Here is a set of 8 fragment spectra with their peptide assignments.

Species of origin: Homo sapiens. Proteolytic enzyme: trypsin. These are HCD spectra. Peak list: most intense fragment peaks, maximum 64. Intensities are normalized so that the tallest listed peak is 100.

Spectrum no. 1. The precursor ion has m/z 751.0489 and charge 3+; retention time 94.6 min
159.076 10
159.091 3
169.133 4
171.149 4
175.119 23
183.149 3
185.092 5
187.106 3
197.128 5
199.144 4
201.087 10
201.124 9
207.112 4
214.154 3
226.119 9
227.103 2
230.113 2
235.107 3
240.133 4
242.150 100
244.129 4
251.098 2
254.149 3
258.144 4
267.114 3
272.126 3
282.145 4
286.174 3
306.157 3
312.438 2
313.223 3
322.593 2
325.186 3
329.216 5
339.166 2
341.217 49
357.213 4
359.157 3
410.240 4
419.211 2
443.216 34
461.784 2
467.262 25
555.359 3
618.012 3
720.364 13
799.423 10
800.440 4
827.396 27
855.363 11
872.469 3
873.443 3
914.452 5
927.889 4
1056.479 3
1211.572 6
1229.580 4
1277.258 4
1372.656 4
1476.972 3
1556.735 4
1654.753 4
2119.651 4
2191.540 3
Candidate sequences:
1) (carb)-VVVSGLPPSGSWQDLKDHMR, 0.99
Precursor mass error: +1.5 ppm; Protein's organism: Homo sapiens; Neutral mass: 2250.125 Da
Fragment matches: 159.091 (W immonium); 171.149 (int(VV-CO)); 175.119 (y1); 185.092 (int(PS)); 187.106 (int(VS)); 199.144 (int(VV)); 214.154 (a2); 240.133 (int(SGL-H2O)); 242.150 (b2); 244.129 (int(KD)); 258.144 (int(SGL)); 282.145 (int(PPS)); 286.174 (int(VVS)); 306.157 (y2); 313.223 (a3); 339.166 (int(PPSG)); 341.217 (b3); 357.213 (int(DLK)); 410.240 (b4-H2O); 443.216 (y3); 467.262 (b5-H2O); 799.423 (y6); 827.396 (y14++); 914.452 (y7); 1211.572 (y9-NH3); 1372.656 (y11); 1556.735 (y13)

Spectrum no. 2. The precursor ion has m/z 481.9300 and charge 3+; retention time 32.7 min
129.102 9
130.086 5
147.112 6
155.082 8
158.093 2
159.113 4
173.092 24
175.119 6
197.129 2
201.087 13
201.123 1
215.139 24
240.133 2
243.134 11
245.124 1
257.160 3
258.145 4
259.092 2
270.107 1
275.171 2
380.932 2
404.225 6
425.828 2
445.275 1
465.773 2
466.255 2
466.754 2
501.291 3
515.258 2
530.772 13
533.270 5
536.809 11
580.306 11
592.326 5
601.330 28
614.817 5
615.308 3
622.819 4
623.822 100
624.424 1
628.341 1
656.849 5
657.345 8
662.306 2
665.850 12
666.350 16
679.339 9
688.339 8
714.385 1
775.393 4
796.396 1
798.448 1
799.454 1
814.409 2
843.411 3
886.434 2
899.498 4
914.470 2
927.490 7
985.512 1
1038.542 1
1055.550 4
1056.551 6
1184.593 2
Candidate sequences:
1) LEEAASRLQ(deam)GLQK, 0.99
Precursor mass error: -3.3 ppm; Protein's organism: Homo sapiens; Neutral mass: 1442.768 Da
Fragment matches: 129.102 (y1-H2O); 130.086 (y1-NH3); 147.112 (y1); 215.139 (a2); 243.134 (b2); 257.160 (y2-H2O); 258.145 (y2-NH3); 275.171 (y2); 445.275 (y4); 465.773 (y8++); 501.291 (y9++); 536.809 (y10++); 592.326 (y11-H2O++); 601.330 (y11++); 656.849 (y12-H2O++); 657.345 (y12-NH3++); 665.850 (y12++); 666.350 (y12++ isotope)

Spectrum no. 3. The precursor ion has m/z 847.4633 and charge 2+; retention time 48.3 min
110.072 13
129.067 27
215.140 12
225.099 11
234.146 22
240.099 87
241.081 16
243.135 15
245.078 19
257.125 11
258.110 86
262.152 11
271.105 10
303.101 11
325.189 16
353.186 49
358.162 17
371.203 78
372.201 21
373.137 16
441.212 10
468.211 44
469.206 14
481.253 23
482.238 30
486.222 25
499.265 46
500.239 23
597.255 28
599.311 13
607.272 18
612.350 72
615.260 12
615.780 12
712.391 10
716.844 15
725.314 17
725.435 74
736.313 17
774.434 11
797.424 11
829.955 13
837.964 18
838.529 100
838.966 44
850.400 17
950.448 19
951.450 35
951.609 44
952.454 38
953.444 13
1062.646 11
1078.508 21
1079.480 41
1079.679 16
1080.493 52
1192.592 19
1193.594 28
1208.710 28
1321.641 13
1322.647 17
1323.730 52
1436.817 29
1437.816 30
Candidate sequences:
1) Q(deam)QLDEQILLLQHSK, 0.90
2) QQ(deam)LDEQILLLQHSK, 0.10
Positional isomers that this scan does not fully resolve.
Precursor mass error: +4.4 ppm; Protein's organism: Homo sapiens; Neutral mass: 1692.912 Da
Fragment matches (top candidate): 110.072 (H immonium); 225.099 (int(HS)); 234.146 (y2); 240.099 (b2-H2O); 241.081 (b2-NH3); 245.078 (int(DE)); 258.110 (b2); 353.186 (b3-H2O); 358.162 (int(LDE)); 371.203 (y3); 373.137 (int(DEQ)); 468.211 (b4-H2O); 481.253 (y4-H2O); 482.238 (y4-NH3); 486.222 (b4); 499.265 (y4); 597.255 (b5-H2O); 612.350 (y5); 615.260 (b5); 725.314 (b6-H2O); 725.435 (y6); 774.434 (y13-NH3++); 951.609 (y8); 1208.710 (y10); 1323.730 (b11); 1436.817 (y12); 1437.816 (y12 isotope)

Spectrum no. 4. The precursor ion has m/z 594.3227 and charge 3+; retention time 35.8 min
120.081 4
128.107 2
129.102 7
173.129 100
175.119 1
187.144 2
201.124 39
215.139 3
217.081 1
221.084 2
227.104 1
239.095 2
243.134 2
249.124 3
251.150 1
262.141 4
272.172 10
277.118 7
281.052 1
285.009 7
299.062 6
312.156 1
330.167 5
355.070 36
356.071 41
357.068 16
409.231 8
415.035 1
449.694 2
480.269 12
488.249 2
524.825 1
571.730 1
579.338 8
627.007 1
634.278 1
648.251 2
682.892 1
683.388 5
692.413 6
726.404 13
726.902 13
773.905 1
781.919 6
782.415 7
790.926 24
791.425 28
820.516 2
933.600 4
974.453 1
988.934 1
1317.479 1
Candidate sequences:
1) SLESSQTDLKLVAHPR, 0.99
Precursor mass error: -0.9 ppm; Protein's organism: Homo sapiens; Neutral mass: 1779.946 Da
Fragment matches: 173.129 (a2); 175.119 (y1); 201.124 (b2); 215.139 (int(LE-CO)); 217.081 (int(ES)); 243.134 (int(LE)); 272.172 (y2); 312.156 (b3-H2O); 330.167 (b3); 409.231 (y3); 480.269 (y4); 579.338 (y5); 682.892 (y12++); 726.404 (y13++); 726.902 (y13++ isotope); 781.919 (y14-H2O++); 782.415 (y14-NH3++); 790.926 (y14++); 791.425 (y14++ isotope); 820.516 (y7); 933.600 (y8)

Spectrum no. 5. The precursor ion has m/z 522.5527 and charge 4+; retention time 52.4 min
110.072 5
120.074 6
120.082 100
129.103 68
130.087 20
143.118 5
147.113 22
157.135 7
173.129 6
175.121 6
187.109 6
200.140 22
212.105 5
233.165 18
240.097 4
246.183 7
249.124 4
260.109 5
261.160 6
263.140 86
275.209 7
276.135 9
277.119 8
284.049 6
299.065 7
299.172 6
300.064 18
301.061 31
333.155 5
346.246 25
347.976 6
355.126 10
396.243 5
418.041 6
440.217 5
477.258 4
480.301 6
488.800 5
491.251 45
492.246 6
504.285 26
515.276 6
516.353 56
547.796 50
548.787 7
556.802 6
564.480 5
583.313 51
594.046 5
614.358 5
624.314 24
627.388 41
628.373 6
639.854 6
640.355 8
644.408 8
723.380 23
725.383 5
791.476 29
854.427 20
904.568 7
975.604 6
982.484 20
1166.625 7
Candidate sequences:
1) QENIRVMQLALFQGIAKK, 0.90
Precursor mass error: +4.6 ppm; Protein's organism: Homo sapiens; Neutral mass: 2086.182 Da
Fragment matches: 120.082 (F immonium); 129.103 (y1-H2O); 130.087 (y1-NH3); 147.113 (y1); 200.140 (int(AK)); 233.165 (int(LF-CO)); 240.097 (b2-H2O); 260.109 (int(MQ)); 261.160 (int(LF)); 275.209 (y2); 276.135 (int(FQ)); 299.172 (int(QGI)); 333.155 (int(FQG)); 346.246 (y3); 355.126 (b3-NH3); 396.243 (y7++); 491.251 (b8-H2O++); 515.276 (int(RVMQ)); 516.353 (y5); 547.796 (b9-H2O++); 556.802 (b9++); 583.313 (b10-H2O++); 624.314 (b5-NH3); 627.388 (y6-NH3); 639.854 (b11-H2O++); 640.355 (b11-NH3++); 644.408 (y6); 723.380 (b6-NH3); 791.476 (y7); 854.427 (b7-NH3); 904.568 (y8); 975.604 (y9); 982.484 (b8-NH3)

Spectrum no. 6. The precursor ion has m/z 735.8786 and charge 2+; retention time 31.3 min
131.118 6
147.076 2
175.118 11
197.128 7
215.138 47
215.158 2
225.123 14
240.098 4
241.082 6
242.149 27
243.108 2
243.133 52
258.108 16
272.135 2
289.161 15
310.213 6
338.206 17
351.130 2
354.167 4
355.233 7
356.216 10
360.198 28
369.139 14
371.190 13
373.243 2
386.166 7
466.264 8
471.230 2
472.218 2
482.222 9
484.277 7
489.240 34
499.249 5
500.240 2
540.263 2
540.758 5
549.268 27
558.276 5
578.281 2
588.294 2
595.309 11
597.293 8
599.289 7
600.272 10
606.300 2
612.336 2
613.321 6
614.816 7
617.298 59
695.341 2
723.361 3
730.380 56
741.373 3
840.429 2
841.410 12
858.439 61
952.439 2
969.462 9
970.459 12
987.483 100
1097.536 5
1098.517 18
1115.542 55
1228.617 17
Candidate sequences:
1) ELLQQ(deam)QLQEANR, 0.99
Precursor mass error: -3.2 ppm; Protein's organism: Homo sapiens; Neutral mass: 1469.743 Da
Fragment matches: 175.118 (y1); 215.138 (a2); 225.123 (b2-H2O); 242.149 (int(LQ)); 243.133 (b2); 258.108 (int(QQ(deam))); 272.135 (y2-NH3); 289.161 (y2); 338.206 (b3-H2O); 355.233 (int(LLQ)); 356.216 (b3); 360.198 (y3); 371.190 (int(LQQ(deam))); 386.166 (int(QQ(deam)Q)); 466.264 (b4-H2O); 471.230 (y4-H2O); 472.218 (y4-NH3); 484.277 (b4); 489.240 (y4); 499.249 (int(LQQ(deam)Q)); 549.268 (y9-H2O++); 558.276 (y9++); 595.309 (b5-H2O); 599.289 (y5-H2O); 600.272 (y5-NH3); 606.300 (y10-NH3++); 613.321 (b5); 614.816 (y10++); 617.298 (y5); 723.361 (b6-H2O); 730.380 (y6); 741.373 (b6); 840.429 (y7-H2O); 841.410 (y7-NH3); 858.439 (y7); 970.459 (y8-NH3); 987.483 (y8); 1097.536 (y9-H2O); 1098.517 (y9-NH3); 1115.542 (y9); 1228.617 (y10)

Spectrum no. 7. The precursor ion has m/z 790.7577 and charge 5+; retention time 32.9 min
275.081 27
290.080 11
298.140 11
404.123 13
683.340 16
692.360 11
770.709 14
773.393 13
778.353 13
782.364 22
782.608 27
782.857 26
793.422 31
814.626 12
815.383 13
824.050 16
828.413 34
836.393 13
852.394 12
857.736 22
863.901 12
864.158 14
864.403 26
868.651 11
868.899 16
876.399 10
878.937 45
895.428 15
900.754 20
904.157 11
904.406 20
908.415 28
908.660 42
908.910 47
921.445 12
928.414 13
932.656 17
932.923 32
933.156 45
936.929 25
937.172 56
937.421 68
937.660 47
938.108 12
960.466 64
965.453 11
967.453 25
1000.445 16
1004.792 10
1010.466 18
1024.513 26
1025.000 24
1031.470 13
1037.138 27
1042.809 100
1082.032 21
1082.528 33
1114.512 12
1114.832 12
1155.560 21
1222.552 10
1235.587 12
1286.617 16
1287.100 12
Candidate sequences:
1) GFNC(cam)ESKPEAEETC(cam)FDKYTGNTYRVGDTYERPK picked at isotope +1, 0.85
Protein's organism: Homo sapiens; Neutral mass: 3948.752 Da (M+1 peak)
Fragment matches: 298.140 (int(PEA)); 404.123 (int(NC(cam)E)); 683.340 (y17+++); 692.360 (y5); 770.709 (y19+++); 793.422 (y6); 824.050 (y20+++); 828.413 (y14++); 857.736 (y21+++); 878.937 (y15++); 900.754 (y22+++); 960.466 (y16++); 965.453 (y8); 967.453 (y24+++); 1010.466 (y25+++); 1024.513 (y17++); 1042.809 (y26+++); 1082.032 (y18++); 1082.528 (y18++ isotope); 1114.512 (y28+++); 1155.560 (y19++); 1235.587 (y20++)

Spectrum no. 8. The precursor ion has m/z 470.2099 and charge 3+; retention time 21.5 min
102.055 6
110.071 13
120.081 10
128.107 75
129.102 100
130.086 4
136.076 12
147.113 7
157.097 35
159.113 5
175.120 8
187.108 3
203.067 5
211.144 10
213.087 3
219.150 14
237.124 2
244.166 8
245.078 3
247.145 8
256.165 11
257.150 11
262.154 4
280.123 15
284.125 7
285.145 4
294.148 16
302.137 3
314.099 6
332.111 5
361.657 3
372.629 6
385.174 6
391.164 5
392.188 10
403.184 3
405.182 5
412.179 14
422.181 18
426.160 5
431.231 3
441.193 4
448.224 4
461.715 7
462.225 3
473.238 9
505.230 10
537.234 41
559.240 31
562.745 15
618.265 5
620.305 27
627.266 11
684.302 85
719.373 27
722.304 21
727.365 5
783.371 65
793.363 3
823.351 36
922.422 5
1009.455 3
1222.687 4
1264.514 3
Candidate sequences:
1) (ac)-LEDSVTYHC(cam)SR, 0.99
Precursor mass error: -0.7 ppm; Protein's organism: Homo sapiens; Neutral mass: 1407.608 Da
Fragment matches: 102.055 (E immonium); 110.071 (H immonium); 128.107 (a1); 136.076 (Y immonium); 175.120 (y1); 257.150 (a2); 262.154 (y2); 280.123 (y4++); 284.125 (int(DSV-H2O)); 285.145 (b2); 302.137 (int(DSV)); 314.099 (int(EDS-H2O)); 332.111 (int(EDS)); 361.657 (y5++); 403.184 (int(DSVT)); 412.179 (y6++); 422.181 (y3); 461.715 (y7++); 505.230 (y8++); 559.240 (y4); 562.745 (y9++); 618.265 (y10-H2O++); 627.266 (y10++); 722.304 (y5); 823.351 (y6); 922.422 (y7); 1009.455 (y8)